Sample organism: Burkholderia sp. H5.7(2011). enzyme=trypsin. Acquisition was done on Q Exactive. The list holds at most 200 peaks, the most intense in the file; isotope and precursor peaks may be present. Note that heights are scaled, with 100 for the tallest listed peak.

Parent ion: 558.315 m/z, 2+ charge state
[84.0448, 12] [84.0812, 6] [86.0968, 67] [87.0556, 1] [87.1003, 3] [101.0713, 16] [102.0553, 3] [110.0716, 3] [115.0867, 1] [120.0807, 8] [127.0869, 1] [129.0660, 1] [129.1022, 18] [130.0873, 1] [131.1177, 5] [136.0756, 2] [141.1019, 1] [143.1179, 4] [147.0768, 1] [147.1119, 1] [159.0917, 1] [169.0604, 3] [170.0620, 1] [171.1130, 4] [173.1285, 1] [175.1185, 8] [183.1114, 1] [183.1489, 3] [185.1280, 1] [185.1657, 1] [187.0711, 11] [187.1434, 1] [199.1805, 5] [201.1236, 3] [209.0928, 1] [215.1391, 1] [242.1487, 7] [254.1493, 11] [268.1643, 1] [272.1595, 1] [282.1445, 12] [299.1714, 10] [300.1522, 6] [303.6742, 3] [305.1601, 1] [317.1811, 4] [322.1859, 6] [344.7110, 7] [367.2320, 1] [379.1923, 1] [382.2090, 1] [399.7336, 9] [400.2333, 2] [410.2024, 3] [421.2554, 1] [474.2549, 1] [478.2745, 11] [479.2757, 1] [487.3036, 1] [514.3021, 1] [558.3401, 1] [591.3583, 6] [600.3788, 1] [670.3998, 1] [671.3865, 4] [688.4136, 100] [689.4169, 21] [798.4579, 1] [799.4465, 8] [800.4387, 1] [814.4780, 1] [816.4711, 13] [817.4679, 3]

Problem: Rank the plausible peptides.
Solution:
1) EGLQPLGVFR (confidence 99%)

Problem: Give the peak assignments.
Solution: y6 = 688.4136, imm(L/I) = 86.0968, y6 isotope = 689.4169, imm(Q) = 101.0713, y7 = 816.4711, b3-H2O = 282.1445, imm(E-H2O) = 84.0448, y4 = 478.2745, b2 = 187.0711, int. GLQ = 299.1714, y1 = 175.1185, imm(F) = 120.0807, y7-NH3 = 799.4465, int. LQ = 242.1487, y6++ = 344.7110, y2 = 322.1859, y5 = 591.3583, b3 = 300.1522, int. GL-CO = 143.1179, y6-NH3 = 671.3865, int. GL = 171.1130, a1 = 102.0553, b2-H2O = 169.0604, b4-H2O = 410.2024, imm(L/I) isotope = 87.1003, y7 isotope = 817.4679, a3 = 272.1595, int. PLGV = 367.2320, y4 isotope = 479.2757, y2-NH3 = 305.1601, int. PLG = 268.1643, int. PLGVF = 514.3021, y3 = 421.2554, b2-H2O isotope = 170.0620

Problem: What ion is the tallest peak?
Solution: m/z 688.4136 is assigned as y6, that is, the last 6 residues (PLGVFR), charge 1+.

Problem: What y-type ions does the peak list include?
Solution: y1, y2, y3, y4, y5, y6 and y7.

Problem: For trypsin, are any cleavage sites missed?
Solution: No, none.

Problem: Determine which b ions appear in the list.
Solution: b2 and b3.